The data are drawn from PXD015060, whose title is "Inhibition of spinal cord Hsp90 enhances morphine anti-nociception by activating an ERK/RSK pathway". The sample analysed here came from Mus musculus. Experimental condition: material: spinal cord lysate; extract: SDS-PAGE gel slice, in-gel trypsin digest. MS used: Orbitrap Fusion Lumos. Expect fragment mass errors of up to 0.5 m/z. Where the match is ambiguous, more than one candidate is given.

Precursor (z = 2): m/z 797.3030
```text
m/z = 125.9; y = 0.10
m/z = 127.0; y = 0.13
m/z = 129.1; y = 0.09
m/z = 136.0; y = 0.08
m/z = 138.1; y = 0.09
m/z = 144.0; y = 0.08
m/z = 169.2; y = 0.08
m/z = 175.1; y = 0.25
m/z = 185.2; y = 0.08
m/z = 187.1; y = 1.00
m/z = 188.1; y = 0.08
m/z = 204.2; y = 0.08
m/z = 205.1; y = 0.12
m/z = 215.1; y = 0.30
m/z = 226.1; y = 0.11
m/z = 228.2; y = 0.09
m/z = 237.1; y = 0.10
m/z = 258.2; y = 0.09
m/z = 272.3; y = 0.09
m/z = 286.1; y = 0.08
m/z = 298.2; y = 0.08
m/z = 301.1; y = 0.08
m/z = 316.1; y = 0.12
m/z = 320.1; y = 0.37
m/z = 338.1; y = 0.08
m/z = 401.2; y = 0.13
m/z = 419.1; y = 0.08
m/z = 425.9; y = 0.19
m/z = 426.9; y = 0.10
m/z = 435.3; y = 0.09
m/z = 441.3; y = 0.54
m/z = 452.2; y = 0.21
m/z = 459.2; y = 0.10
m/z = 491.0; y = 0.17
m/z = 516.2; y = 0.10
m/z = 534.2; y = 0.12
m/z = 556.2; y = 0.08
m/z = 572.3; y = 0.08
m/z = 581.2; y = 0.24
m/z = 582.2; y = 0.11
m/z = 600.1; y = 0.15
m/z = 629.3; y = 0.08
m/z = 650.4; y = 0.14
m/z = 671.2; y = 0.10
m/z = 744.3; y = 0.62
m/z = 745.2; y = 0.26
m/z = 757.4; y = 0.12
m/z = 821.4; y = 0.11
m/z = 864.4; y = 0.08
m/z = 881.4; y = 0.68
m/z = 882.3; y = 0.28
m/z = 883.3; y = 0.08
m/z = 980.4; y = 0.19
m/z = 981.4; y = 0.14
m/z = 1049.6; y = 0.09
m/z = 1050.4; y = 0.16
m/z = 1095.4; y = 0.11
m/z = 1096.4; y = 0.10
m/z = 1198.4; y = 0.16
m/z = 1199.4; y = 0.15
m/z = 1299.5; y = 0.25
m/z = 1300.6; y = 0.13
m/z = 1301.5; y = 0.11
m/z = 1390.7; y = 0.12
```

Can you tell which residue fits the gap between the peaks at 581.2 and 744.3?
Peak-to-peak difference 163.1; matches tyrosine (Y), residue mass 163.1.

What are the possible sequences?
1. DVT(+79.97)CDVHYENYR [0.99]

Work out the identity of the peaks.
| m/z | ion |
|---|---|
| 187.1 | a2 |
| 881.4 | y6 |
| 744.3 | y5 |
| 441.3 | y6++ |
| 320.1 | y2-H2O |
| 215.1 | b2 |
| 882.3 | y6 M+1 |
| 745.2 | y5 M+1 |
| 175.1 | y1 |
| 581.2 | y4 |
| 452.2 | y3 |
| 980.4 | y7 |
| 1198.4 | y9 |
| 1199.4 | y9 M+1 |
| 981.4 | y7 M+1 |
| 401.2 | b4-H3PO4 |
| 582.2 | y4 M+1 |
| 1095.4 | y8 |
| 516.2 | b5-H3PO4 |
| 136.0 | imm. Y |
| 298.2 | b3-H3PO4 |
| 338.1 | y2 |
| 864.4 | y6-NH3 |

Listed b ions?
b2.